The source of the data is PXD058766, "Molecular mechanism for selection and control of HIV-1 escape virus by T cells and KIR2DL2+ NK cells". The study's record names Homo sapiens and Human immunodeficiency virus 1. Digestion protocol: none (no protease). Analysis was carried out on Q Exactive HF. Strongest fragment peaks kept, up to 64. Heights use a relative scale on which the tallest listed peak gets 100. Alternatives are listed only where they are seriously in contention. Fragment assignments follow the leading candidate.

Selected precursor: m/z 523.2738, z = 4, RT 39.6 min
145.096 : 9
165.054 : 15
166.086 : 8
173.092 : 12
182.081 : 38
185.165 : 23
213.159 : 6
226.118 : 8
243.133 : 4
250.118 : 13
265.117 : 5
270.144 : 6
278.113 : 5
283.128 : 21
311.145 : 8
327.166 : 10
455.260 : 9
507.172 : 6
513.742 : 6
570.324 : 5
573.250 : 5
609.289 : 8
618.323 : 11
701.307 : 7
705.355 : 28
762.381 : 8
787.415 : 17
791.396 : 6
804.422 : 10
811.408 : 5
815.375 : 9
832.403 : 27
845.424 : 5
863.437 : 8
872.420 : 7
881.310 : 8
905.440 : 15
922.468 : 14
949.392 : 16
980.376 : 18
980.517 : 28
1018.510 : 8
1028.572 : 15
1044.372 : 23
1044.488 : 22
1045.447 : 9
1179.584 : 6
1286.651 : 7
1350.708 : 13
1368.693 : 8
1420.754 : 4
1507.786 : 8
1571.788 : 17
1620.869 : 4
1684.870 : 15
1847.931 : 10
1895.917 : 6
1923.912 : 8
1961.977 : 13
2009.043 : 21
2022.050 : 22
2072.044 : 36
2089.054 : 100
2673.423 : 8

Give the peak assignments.
173.092 (y2) | 270.144 (y3) | 327.166 (y4) | 455.260 (y5) | 618.323 (y6) | 705.355 (y7) | 804.422 (y8) | 1571.788 (y14) | 1684.870 (y15) | 1847.931 (y16) | 1961.977 (y17) | 1286.651 (b10) | 1420.754 (y13-CH4SO) | 1507.786 (y14-CH4SO) | 1620.869 (y15-CH4SO) | 226.118 (b2-NH3) | 1368.693 (b11-NH3)

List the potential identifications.
KNYLSM[Oxidation]NKYKVSYKGPGP (99%)